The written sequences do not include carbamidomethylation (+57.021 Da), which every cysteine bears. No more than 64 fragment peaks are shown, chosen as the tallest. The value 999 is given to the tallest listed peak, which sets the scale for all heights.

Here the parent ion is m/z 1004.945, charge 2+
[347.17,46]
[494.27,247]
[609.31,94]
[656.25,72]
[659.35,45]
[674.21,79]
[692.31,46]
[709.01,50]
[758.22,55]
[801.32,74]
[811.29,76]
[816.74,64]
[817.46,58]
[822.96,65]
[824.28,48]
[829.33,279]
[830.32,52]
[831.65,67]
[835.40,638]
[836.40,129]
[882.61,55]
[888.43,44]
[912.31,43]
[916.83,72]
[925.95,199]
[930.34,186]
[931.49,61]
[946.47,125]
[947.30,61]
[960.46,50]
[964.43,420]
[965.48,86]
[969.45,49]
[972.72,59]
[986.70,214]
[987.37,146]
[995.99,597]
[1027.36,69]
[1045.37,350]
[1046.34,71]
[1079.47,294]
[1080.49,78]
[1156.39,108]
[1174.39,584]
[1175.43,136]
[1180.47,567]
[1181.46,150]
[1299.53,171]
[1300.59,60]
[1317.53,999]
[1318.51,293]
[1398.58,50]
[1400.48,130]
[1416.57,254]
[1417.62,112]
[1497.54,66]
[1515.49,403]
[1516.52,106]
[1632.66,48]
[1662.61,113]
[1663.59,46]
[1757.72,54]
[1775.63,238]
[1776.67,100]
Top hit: ASSMSEVHTDEPEDFISK
Reliability: 99%
Chemical formula: C84H129N21O34S | Theoretical neutral mass: 2007.8732 Da | Matched intensity: 92% | Bond coverage: 14 of 17 | Measured neutral mass: 2007.875 Da | Residues the ladder does not order: S5-E6, P12-E13, S17-K18
Fragment annotation: 347.17 [y3]; 494.27 [y4]; 609.31 [y5]; 659.35 [y11^2]; 674.21 [b7-H2O]; 692.31 [b7]; 709.01 [y12^2]; 758.22 [b14^2]; 801.32 [a8]; 811.29 [b8-H2O]; 816.74 [y14^2]; 829.33 [b8]; 830.32 [b8 13C]; 835.40 [y7]; 836.40 [y7 13C]; 882.61 [y15^2]; 888.43 [b16^2]; 912.31 [b9-H2O]; 916.83 [y16-H2O^2]; 925.95 [y16^2]; 930.34 [b9]; 931.49 [b9 13C]; 946.47 [y8-H2O]; 960.46 [y17-H2O^2]; 964.43 [y8]; 965.48 [y8 13C]; 969.45 [y17^2]; 995.99 [parent-H2O^2]; 1027.36 [b10-H2O]; 1045.37 [b10]; 1046.34 [b10 13C]; 1079.47 [y9]; 1080.49 [y9 13C]; 1156.39 [b11-H2O]; 1174.39 [b11]; 1175.43 [b11 13C]; 1180.47 [y10]; 1181.46 [y10 13C]; 1299.53 [y11-H2O]; 1317.53 [y11]; 1318.51 [y11 13C]; 1398.58 [y12-H2O]; 1400.48 [b13]; 1416.57 [y12]; 1417.62 [y12 13C]; 1497.54 [b14-H2O]; 1515.49 [b14]; 1516.52 [b14 13C]; 1632.66 [y14]; 1662.61 [b15]; 1663.59 [b15 13C]; 1757.72 [b16-H2O]; 1775.63 [b16]; 1776.67 [b16 13C]

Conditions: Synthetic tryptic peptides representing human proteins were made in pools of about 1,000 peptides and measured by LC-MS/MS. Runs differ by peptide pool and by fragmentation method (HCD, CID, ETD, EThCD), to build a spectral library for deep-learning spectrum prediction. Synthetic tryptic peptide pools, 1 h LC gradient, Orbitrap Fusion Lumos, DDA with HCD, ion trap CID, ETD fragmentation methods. Sample details: run type: standard; material: synthetic tryptic peptide pool. How were the ions fragmented? By CID. Fragment tolerance: 0.5 m/z. Sample: chemically synthesised peptides.